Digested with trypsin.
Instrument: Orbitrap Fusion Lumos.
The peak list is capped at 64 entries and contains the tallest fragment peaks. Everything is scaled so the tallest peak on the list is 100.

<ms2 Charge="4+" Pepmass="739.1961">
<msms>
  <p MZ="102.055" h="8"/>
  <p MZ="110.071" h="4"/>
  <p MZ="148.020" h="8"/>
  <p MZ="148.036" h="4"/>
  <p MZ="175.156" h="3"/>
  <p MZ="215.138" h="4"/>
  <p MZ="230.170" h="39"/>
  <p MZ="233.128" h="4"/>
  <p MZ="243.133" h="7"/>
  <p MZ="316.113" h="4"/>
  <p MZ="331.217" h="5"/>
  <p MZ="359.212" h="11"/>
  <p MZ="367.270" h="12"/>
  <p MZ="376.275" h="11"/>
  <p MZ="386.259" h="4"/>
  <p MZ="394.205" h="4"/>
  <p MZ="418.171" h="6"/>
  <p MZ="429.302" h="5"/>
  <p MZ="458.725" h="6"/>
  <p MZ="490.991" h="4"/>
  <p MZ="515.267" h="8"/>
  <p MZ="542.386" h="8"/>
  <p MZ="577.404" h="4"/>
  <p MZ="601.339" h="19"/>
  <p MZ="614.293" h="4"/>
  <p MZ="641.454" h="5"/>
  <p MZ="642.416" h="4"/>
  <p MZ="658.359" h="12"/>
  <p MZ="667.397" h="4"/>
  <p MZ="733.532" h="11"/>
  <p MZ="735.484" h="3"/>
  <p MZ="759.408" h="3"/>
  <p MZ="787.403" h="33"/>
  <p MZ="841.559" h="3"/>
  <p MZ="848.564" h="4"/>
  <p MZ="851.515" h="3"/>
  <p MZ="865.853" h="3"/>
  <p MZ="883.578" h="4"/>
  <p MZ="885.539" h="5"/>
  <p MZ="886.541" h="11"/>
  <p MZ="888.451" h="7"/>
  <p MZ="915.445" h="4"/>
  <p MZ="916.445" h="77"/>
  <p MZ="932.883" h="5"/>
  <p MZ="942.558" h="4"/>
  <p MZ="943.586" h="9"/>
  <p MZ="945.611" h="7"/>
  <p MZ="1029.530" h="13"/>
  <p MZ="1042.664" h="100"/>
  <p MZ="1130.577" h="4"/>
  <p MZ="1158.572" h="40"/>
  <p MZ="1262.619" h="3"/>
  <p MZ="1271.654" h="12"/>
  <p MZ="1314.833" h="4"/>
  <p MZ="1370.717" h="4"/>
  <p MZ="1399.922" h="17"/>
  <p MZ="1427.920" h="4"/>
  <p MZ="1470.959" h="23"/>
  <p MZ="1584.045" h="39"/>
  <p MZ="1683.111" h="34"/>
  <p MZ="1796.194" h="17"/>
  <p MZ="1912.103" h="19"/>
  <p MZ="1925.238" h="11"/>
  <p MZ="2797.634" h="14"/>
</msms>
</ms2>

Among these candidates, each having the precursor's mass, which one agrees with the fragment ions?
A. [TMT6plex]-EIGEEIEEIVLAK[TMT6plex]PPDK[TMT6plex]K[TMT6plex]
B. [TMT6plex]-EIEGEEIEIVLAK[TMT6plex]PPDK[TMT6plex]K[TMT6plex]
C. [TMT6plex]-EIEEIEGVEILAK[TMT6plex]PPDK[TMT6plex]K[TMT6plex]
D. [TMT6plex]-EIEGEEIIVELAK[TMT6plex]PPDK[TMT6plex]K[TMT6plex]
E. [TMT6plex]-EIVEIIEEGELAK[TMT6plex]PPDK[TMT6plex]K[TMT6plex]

B, [TMT6plex]-EIEGEEIEIVLAK[TMT6plex]PPDK[TMT6plex]K[TMT6plex].

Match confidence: 0.99
Fragment ions: {"y1": 376.275, "y2": 733.532, "y2++": 367.270, "y3": 848.564, "y4": 945.611, "y5": 1042.664, "y6": 1399.922, "y7": 1470.959, "y7+++": 490.991, "y8": 1584.045, "y9": 1683.111, "y10": 1796.194, "y11": 1925.238, "y11+++": 642.416, "y17+++": 865.853, "b1": 359.212, "b3": 601.339, "b4": 658.359, "b5": 787.403, "b6": 916.445, "b7": 1029.530, "b8": 1158.572, "b9": 1271.654, "b10": 1370.717, "b13": 1912.103, "a1": 331.217, "a5": 759.408, "a6": 888.451, "a8": 1130.577, "internal IE-CO": 215.138, "internal IE": 243.133, "internal EGE": 316.113, "internal AK[TMT6plex]": 429.302, "internal LAK[TMT6plex]": 542.386, "internal VLAK[TMT6plex]": 641.454, "internal K[TMT6plex]PPD": 667.397, "immonium E": 102.055, "tag ion": 230.170}